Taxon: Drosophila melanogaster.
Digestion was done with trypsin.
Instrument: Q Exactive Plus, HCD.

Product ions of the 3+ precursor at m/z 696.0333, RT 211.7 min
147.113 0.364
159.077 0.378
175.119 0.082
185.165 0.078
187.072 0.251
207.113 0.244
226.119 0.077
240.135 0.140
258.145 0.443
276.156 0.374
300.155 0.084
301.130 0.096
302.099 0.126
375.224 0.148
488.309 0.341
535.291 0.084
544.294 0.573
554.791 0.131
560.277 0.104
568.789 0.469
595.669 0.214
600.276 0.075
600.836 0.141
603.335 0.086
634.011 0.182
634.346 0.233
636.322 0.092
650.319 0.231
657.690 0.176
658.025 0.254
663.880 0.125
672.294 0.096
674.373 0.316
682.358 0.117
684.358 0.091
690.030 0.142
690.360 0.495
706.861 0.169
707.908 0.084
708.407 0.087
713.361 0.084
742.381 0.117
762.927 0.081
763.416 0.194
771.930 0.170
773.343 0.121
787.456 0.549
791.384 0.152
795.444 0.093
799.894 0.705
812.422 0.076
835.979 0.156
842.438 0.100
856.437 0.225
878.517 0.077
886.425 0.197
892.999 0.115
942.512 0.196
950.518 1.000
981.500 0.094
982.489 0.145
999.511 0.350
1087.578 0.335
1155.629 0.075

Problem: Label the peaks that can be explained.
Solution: 147.113 = y1, 276.156 = y2, 375.224 = y3, 488.309 = y4, 603.335 = y5, 674.373 = y6, 787.456 = y7, 950.518 = y8, 1087.578 = y9, 544.294 = y9^2, 600.836 = y10^2, 707.908 = y12^2, 771.930 = y13^2, 835.979 = y14^2, 892.999 = y15^2, 595.669 = y15^3, 634.011 = y16^3, 657.690 = y17^3, 187.072 = b2, 302.099 = b3, 672.294 = b6, 773.343 = b7, 886.425 = b8, 999.511 = b9, 568.789 = b10^2, 650.319 = b11^2, 706.861 = b12^2, 742.381 = b13^2, 799.894 = b14^2, 856.437 = b15^2, 258.145 = y2-H2O, 535.291 = y9-H2O^2, 762.927 = y13-H2O^2, 763.416 = y13-NH3^2, 981.500 = b9-H2O, 982.489 = b9-NH3, 560.277 = b10-NH3^2, 791.384 = b14-NH3^2, 159.077 = a2, 690.030 = precursor-H2O^3, 690.360 = precursor-NH3^3, 300.155 = int. LAD, 301.130 = int. HY, 634.346 = y16^3 isotope, 658.025 = y17^3 isotope, 708.407 = y12^2 isotope

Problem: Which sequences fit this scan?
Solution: DADNKQTLLHYLADLVEK
Match probability: 0.99